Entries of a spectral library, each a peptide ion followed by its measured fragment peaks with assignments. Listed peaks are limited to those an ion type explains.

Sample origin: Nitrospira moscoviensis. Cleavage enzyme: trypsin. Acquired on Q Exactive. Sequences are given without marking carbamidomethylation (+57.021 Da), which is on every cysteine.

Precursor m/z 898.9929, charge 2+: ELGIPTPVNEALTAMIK
129.1012:185 y(1)-18
130.0853:102 y(1)-17
143.1173:581 internal LG-28
147.1111:104 y(1)
169.1322:212 internal PV-28
171.1126:274 internal LG
197.1277:302 internal PV
199.1068:184 internal PT
215.1373:285 a(2)
225.1222:1000 b(2)-18
243.1322:289 b(2)
244.0912:65 internal NE
260.1956:69 y(2)
282.1429:238 b(3)-18
300.1537:790 b(3)
385.2448:189 a(4)
395.2299:88 b(4)-18
413.2397:63 b(4)
440.2125:112 internal PVNE
563.3154:118 y(5)
593.8265:291 y(11)^2+
624.3359:75 internal PVNEAL
676.4014:120 y(6)
684.3724:66 y(13)-17^2+
747.4352:85 y(7)
876.4680:110 y(8)
990.5240:287 y(9)
1186.6294:362 y(11)
1287.6989:105 y(12)
1384.7422:589 y(13)
Confidence: confident, 99%

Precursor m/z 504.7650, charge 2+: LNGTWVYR
72.0813:107 immonium V
74.0604:24 immonium T
86.0966:1000 immonium L/I
87.0551:31 immonium N
112.0870:33 immonium R-17
136.0753:55 immonium Y
158.0920:25 y(1)-17
159.0911:65 immonium W
175.1181:171 y(1)
200.1390:25 a(2)
211.1072:73 b(2)-17
228.1331:66 b(2)
268.1282:21 b(3)-17
321.1552:39 y(2)-17
338.1796:47 y(2)
437.2492:83 y(3)
623.3226:140 y(4)
724.3650:24 y(5)
781.3932:116 y(6)
895.4252:82 y(7)
Confidence: confident, 99%

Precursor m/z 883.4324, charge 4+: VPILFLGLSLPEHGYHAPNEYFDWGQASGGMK
258.1442:131 internal GLS
261.1584:211 internal LF
310.2112:286 b(3)
318.1788:141 internal FLG
324.2268:612 internal PIL
335.1732:89 y(3)
341.1447:281 internal PNE
374.2422:131 internal ILF
392.1941:251 y(4)
395.2996:137 a(4)
423.2948:284 b(4)
431.2636:94 internal LFLG
471.2937:327 internal PILF
479.2263:418 y(5)
504.2068:126 internal PNEY
542.3683:83 a(5)
550.2632:396 y(6)
570.3626:127 b(5)
584.3774:151 internal PILFL
641.4019:116 internal PILFLG
661.2977:101 y(7)-17
678.3204:181 y(7)
683.4490:107 b(6)
721.2986:151 internal PEHGYH
735.3423:1000 y(8)
740.4688:98 b(7)
921.4203:734 y(9)
1036.4460:620 y(10)
1183.5135:420 y(11)
1239.5339:187 y(22)^2+
1346.5740:176 y(12)
1686.7231:192 y(15)
1757.7616:109 y(16)
Confidence: confident, 99%

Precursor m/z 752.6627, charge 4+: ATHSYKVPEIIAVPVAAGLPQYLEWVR
211.1430:56 internal LP
226.1175:295 internal PQ
227.1012:153 internal PE
251.1017:215 internal SY
268.1643:234 internal AVP
274.1858:53 y(2)
339.2015:55 internal LPQ
340.1855:156 internal PEI
389.1798:110 internal PQY
396.2225:99 internal GLPQ
453.2717:65 internal PEII
460.2630:152 y(3)
524.3064:56 internal PEIIA
537.2737:52 y(8)-17^2+
545.7839:268 y(8)^2+
563.8007:54 b(10)^2+
589.3079:131 y(4)
620.3391:93 b(11)^2+
655.8552:475 b(12)^2+
702.3941:102 y(5)
705.3888:340 b(13)^2+
705.8895:355 b(13)^2+ isotope
769.3969:51 b(7)-18
787.4077:133 b(7)
817.3883:61 internal PQYLEW
865.4515:388 y(6)
976.4873:132 y(7)-17
993.5097:132 y(7)
1090.5602:1000 y(8)
1126.5770:57 b(10)
1260.6614:48 y(10)
1310.6863:48 b(12)
1409.7635:154 b(13)
Confidence: confident, 99%

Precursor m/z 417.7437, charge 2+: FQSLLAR
84.0446:13 immonium Q-17
86.0966:350 immonium L/I
101.0708:21 immonium Q
112.0867:19 immonium R-17
120.0804:1000 immonium F
157.1324:10 internal LA-28
158.0915:33 y(1)-17
173.1270:19 internal SL-28
175.1180:178 y(1)
183.1118:14 internal SL-18
185.1285:13 internal LA
201.1219:46 internal SL
229.1286:46 y(2)-17
246.1547:49 y(2)
259.1060:60 b(2)-17
276.1324:55 b(2)
314.2059:30 internal SLL
335.2035:43 y(6)-18^2+
342.2119:38 y(3)-17
359.2400:54 y(3)
472.3227:42 y(4)
541.3400:13 y(5)-18
542.3273:11 y(5)-17
559.3533:337 y(5)
670.3860:61 y(6)-17
687.4129:38 y(6)
Confidence: confident, 99%